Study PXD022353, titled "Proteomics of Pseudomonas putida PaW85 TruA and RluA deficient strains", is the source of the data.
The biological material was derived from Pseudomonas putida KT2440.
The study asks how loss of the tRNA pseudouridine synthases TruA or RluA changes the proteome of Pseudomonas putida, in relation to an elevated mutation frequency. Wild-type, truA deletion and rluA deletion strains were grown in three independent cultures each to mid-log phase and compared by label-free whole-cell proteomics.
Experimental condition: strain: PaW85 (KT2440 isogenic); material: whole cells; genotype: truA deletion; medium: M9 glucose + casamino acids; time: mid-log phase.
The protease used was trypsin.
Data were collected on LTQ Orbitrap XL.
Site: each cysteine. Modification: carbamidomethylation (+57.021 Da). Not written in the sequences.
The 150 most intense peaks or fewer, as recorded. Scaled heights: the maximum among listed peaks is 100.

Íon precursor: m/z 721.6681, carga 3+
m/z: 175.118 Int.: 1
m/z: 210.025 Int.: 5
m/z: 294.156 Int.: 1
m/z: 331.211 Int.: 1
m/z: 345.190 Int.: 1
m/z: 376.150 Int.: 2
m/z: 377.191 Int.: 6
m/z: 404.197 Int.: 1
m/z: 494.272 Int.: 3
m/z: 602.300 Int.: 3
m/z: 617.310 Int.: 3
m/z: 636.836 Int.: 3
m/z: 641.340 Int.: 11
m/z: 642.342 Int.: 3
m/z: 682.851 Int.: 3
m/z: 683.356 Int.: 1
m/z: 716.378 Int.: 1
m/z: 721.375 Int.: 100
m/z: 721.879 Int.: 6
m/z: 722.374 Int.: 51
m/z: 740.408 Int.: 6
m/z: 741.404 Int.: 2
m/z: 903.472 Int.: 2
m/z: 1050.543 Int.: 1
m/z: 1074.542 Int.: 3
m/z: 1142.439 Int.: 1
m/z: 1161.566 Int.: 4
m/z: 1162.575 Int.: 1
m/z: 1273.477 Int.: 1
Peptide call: GCKGVEANDASGNYVFYGVR
Reliability: probable, 90%
Alternatives: none close
Modifications: only the fixed ones
Precursor mass error: -1.2 ppm
Share of listed intensity explained: 16%
Cleavages seen: 8 of 19
Protein: Transketolase (tktA, Q88D62)
Location: 391-410
Residues whose order the peaks leave open: G1-A10, G12-N13, G18-V19
Ion assignments: [(175.118, "y1"), (331.211, "y3"), (494.272, "y4"), (641.340, "y5"), (740.408, "y6"), (903.472, "y7"), (1074.542, "y9"), (1161.566, "y10"), (642.342, "y5 iso1"), (1162.575, "y10 iso1")]